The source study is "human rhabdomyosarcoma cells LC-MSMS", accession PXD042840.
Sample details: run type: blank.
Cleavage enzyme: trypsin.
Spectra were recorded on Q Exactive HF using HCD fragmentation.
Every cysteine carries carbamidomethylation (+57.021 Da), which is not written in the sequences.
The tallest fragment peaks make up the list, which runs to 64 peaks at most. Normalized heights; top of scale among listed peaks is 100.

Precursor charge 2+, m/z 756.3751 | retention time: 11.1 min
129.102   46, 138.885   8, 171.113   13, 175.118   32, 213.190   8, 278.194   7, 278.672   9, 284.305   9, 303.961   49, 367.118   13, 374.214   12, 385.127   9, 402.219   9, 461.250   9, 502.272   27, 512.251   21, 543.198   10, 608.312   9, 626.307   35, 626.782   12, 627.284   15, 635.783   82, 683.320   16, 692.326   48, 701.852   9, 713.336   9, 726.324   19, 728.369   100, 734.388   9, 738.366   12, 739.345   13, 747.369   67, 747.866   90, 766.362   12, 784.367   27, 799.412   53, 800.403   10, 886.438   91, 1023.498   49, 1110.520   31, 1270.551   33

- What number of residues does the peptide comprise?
  Residue count: 13.

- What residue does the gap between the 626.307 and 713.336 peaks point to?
  The observed gap, 87.029, agrees with the residue mass of serine (S), 87.032.

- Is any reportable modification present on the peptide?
  No, none to report.

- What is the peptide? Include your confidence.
  KICSHSAPEQQAR
Confidence: 99%
Other possibilities: none found

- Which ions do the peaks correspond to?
  175.118 = y1; 367.118 = CSH-18 internal; 374.214 = y3; 385.127 = CSH internal; 402.219 = b3; 502.272 = y4; 512.251 = y9^2; 626.307 = b5; 626.782 = y11-18^2; 627.284 = y11-18^2+i; 635.783 = y11^2; 683.320 = y12-18^2; 692.326 = y12^2; 713.336 = b6; 728.369 = y6; 747.369 = prec-18^2; 747.866 = prec-17^2; 766.362 = b7-18; 784.367 = b7; 799.412 = y7; 886.438 = y8; 1023.498 = y9; 1110.520 = y10; 1270.551 = y11

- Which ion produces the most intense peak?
  The signal at m/z 728.369 corresponds to y6, namely the last 6 residues (PEQQAR), charge 1+.

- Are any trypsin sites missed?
  The missed-cleavage count is 1, with no cut after K1.

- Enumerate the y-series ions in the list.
  y1, y3, y4, y6, y7, y8, y9, y10, y11 and y12.